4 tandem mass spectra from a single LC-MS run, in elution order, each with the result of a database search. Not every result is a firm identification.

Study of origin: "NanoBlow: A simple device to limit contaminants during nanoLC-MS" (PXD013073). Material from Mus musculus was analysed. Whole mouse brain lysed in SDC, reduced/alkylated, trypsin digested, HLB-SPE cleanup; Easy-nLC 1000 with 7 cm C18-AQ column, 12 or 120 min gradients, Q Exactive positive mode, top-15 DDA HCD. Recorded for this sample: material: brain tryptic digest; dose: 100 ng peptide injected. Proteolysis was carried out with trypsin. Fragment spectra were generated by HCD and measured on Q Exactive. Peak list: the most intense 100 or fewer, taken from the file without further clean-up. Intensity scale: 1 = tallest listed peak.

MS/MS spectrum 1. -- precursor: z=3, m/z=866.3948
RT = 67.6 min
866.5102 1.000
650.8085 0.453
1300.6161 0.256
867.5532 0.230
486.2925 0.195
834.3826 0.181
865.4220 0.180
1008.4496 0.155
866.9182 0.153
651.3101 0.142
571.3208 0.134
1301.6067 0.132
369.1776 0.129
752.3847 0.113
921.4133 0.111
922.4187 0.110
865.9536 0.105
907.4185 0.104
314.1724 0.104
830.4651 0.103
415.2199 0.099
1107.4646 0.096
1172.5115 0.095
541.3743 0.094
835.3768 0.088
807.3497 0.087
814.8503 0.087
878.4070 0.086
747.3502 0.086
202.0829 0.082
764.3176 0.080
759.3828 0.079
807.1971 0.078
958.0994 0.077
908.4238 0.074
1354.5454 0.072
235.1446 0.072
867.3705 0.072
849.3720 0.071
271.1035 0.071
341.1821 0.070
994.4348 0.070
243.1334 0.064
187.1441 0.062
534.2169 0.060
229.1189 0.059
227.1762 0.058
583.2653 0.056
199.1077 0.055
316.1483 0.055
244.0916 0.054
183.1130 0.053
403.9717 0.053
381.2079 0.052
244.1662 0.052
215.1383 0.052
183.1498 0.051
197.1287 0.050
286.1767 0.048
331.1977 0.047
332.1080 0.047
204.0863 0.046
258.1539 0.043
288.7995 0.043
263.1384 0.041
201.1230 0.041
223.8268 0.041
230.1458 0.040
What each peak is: y(2) +PK 244.17 | y(3) +S 331.20 | y(7) 747.35 | y(8) +S 834.38 | y(9) +S 921.41 | y(11) +DA 1107.46 | y(13) +SC[Carbamidomethyl] 1354.55 | y(3)-NH3 314.17 | y(9) isotope 922.42
What it could be:
- EAELDSELIIESC[Carbamidomethyl]DASSASEESPK at M+1 [fairly confident, 90%]
Matched intensity: 12%; Protein match: Reticulon-1 (Rtn1, Q8K0T0); Organism: Mus musculus; Observed mass: 2596.163 Da (M+1 peak); Residues whose order the peaks leave open: E1-E11, S12-C13, D14-A15, A18-E21, P23-K24

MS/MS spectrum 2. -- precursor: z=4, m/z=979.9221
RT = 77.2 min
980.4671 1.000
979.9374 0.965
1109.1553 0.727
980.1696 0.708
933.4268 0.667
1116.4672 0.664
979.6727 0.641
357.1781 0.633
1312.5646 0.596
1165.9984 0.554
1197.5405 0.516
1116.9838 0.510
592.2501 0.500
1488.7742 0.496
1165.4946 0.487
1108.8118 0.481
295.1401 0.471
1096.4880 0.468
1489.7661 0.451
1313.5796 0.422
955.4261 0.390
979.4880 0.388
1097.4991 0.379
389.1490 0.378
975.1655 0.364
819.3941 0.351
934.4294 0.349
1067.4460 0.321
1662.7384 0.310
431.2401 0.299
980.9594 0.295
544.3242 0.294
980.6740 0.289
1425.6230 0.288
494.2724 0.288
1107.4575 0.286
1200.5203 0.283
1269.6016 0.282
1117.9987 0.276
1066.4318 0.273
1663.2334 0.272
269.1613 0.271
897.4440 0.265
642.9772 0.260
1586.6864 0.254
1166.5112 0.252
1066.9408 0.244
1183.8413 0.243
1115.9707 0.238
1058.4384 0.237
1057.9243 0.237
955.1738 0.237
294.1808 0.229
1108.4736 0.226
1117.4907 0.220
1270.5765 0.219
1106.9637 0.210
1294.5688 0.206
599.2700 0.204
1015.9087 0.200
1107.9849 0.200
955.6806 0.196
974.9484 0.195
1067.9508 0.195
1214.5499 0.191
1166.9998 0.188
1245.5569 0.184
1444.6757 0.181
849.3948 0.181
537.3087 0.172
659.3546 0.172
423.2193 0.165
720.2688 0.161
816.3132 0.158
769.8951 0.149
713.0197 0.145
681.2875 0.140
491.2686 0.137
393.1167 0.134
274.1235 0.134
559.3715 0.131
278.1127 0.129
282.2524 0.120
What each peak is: no assignments
What it could be: no peptide assigned
Observed mass: 3915.659 Da

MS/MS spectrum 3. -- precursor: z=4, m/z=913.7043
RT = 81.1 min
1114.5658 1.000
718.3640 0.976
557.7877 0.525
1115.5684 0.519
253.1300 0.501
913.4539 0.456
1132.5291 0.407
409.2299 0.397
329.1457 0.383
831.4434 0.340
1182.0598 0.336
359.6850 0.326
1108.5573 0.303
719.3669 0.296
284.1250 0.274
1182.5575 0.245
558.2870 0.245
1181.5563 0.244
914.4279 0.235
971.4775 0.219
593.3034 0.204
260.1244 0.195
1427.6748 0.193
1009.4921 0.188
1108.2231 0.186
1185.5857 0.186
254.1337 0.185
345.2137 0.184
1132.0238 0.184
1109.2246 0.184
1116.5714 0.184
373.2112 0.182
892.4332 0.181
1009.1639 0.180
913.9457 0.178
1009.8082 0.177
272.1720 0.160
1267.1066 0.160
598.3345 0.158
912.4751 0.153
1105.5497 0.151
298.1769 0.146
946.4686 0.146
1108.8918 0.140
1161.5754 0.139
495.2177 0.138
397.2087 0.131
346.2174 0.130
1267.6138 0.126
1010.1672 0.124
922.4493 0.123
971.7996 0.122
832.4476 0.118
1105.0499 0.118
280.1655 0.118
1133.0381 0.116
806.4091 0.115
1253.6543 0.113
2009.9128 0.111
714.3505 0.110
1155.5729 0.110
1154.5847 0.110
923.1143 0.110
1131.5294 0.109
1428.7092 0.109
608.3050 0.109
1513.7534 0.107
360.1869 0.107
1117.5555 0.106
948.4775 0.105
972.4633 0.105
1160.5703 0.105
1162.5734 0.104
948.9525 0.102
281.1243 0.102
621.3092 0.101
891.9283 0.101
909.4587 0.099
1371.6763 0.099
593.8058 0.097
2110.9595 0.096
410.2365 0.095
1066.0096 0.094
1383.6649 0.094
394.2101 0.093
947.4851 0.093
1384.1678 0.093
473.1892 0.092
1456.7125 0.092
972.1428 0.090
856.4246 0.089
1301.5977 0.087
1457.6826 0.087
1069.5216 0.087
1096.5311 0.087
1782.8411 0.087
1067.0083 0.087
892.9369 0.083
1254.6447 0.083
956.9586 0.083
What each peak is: y(2) +PR 272.17 | y(3) +H 409.23 | y(5) +PD 621.31 | y(6) +P 718.36 | y(6)++ 359.69 | y(7) +L 831.44 | y(8) +D 946.47 | y(10) +PA 1114.57 | y(10)++ 557.79 | y(11) +A 1185.59 | y(11)++ 593.30 | y(14)++ +GGQ 714.35 | y(16)++ +AL 806.41 | y(26)+++ 922.45 | y(27)++ +F 1456.71 | y(27)+++ 971.48 | y(28)+++ +L 1009.16 | y(31)+++ +PSI 1108.22 | b(3) +DVN 329.15 | b(5)-H2O 495.22 | b(6)-H2O 608.31 | b(13)-H2O 1427.67 | b(21)-NH3++ 1132.53 | b(22)-H2O++ 1160.57 | precursor++++ 913.45 | internal PSI-H2O 280.17 | internal PAD 284.13 | internal PSI 298.18 | internal PADL 397.21 | y(6)++ isotope 360.19 | y(3) isotope 410.24 | y(10)++ isotope 558.29 | y(11)++ isotope 593.81 | y(6) isotope 719.37 | y(7) isotope 832.45 | y(28)+++ isotope 1009.49 | y(31)+++ isotope 1108.56 | y(31)+++ 2nd isotope 1108.89 | y(31)+++ 3rd isotope 1109.22 | y(10) isotope 1115.57 | y(10) 2nd isotope 1116.57 | b(21)-NH3++ isotope 1133.04
What it could be:
- DVNPSILFSSQQEHQDTLALGGQAPADLPPDHPR at M+1 [tentative, 60%]
- DVNPSILFSSQQEHQ[Deamidated]DTLALGGQAPADLPPDHPR [doubtful, 10%]
- DVNPSILFSSQQEHQDTLALGGQ[Deamidated]APADLPPDHPR [doubtful, 5%]
- DVNPSILFSSQ[Deamidated]QEHQDTLALGGQAPADLPPDHPR [doubtful, 5%]
- something else [doubtful, 20%]
Observed mass: 3650.788 Da (M+1 peak)

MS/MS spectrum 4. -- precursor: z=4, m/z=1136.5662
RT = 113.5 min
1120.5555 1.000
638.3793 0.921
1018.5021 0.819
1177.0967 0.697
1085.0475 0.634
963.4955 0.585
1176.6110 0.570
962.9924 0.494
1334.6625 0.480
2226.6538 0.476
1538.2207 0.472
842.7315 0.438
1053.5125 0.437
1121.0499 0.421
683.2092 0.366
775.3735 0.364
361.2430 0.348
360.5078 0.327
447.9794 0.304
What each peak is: y(3) +TLK 361.24 | y(16)++ 962.99 | y(18)++ +DQ[Deamidated] 1085.05 | y(19)++ +A 1120.56 | y(20)++ +L 1177.10 | y(22)++ +WE 1334.66 | b(6) 775.37 | y(17)-H2O++ 1018.50 | y(16)++ isotope 963.50 | y(19)++ isotope 1121.05
What it could be:
- VIDFHYPNELLQEYNWELADQ[Deamidated]PQNLEEILTHC[Carbamidomethyl]QTTLK [tentative, 45%]
- VIDFHYPNELLQEYNWELADQPQN[Deamidated]LEEILTHC[Carbamidomethyl]QTTLK [doubtful, 5%]
- something else [tentative, 50%]
Observed mass: 4542.236 Da